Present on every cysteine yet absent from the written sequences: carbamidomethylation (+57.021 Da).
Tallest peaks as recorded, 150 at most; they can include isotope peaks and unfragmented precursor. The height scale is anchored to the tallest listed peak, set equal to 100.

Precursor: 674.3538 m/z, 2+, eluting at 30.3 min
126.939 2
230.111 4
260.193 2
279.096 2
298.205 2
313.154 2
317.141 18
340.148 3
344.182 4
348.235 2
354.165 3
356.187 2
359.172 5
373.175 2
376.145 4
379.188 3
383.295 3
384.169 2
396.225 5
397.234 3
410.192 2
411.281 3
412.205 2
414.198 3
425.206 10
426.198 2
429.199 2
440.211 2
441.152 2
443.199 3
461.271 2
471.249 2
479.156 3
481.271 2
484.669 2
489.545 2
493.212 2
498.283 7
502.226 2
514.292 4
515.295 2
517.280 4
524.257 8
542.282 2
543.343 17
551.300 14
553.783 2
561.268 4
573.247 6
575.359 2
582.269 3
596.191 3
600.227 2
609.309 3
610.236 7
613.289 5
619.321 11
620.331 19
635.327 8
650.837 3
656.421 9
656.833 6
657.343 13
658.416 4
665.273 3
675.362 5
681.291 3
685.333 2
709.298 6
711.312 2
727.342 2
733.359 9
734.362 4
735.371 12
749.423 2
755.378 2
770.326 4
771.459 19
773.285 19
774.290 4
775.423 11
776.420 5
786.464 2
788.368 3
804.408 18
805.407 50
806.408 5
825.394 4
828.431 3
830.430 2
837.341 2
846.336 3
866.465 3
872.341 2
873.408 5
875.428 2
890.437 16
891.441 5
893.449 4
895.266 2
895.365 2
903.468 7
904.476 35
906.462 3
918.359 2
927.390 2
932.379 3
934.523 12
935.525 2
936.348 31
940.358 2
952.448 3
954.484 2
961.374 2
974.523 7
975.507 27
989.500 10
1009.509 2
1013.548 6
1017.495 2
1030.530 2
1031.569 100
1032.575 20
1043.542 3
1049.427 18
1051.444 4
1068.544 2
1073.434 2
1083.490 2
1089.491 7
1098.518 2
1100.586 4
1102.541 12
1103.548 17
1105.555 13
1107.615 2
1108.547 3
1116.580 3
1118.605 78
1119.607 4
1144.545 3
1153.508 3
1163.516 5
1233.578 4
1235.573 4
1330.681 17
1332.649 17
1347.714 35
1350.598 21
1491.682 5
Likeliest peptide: TQSPYDLPVSLK - near certain, 99%
Chemical formula: C61H98N14O20; Theoretical neutral mass: 1346.7082 Da; Precursor mass error: -11.2 ppm; Matched intensity: 29%; Backbone bonds with an ion: 7 of 11; Taxon: Periconia digitata; Observed mass: 1346.693 Da
Fragment assignments: b2 at 230.111, y2 at 260.193, b3 at 317.141, internal PYD at 376.145, b4 at 414.198, y5 at 543.343, y10-17^2 at 551.300, y6 at 656.421, y7 at 771.459, y8 at 934.523, y8+i at 935.525, y9-18 at 1013.548, y9 at 1031.569, y9+i at 1032.575, y10-18 at 1100.586, y10 at 1118.605, y10+i at 1119.607
Looks chimeric with: ELEAVANPIMMK [z=2] - b5 at 542.282, y5 at 619.321, y7 at 804.408, y8 at 903.468, y10 at 1103.548

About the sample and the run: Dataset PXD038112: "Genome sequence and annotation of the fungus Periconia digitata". The sample was sourced from Periconia digitata. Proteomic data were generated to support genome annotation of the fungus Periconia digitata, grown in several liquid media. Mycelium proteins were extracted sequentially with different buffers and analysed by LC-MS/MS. Digestion protease: trypsin. These spectra were measured on timsTOF Pro.